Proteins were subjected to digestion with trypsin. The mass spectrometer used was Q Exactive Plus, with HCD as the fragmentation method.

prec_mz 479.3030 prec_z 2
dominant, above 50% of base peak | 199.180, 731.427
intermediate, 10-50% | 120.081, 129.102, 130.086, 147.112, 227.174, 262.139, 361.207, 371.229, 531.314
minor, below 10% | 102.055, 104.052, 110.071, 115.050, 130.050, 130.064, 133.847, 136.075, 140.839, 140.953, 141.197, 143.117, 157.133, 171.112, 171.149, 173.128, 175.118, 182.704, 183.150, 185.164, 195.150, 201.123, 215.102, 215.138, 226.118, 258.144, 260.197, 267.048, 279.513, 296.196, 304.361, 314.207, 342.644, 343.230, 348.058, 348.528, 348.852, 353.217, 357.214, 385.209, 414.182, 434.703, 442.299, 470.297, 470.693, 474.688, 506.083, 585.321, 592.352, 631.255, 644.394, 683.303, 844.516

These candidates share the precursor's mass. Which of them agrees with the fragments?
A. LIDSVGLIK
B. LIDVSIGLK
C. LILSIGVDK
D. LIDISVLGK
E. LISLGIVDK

(E)
Series b and y, matched ions: 6 for A, 5 for B, 7 for C, 4 for D and 9 for E.

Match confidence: very strong
Identified fragments: 129.102 (y1-H2O), 130.086 (y1-NH3), 143.117 (internal-LG-CO), 147.112 (y1), 171.112 (internal-LG), 173.128 (internal-IS-CO), 199.180 (a2), 201.123 (internal-IS), 215.102 (internal-VD), 227.174 (b2), 258.144 (internal-SLG), 262.139 (y2), 296.196 (b3-H2O), 314.207 (b3), 357.214 (y7-H2O++), 361.207 (y3), 371.229 (internal-ISLG), 385.209 (internal-GIVD), 470.297 (parent-H2O++), 531.314 (y5), 644.394 (y6), 731.427 (y7), 844.516 (y8)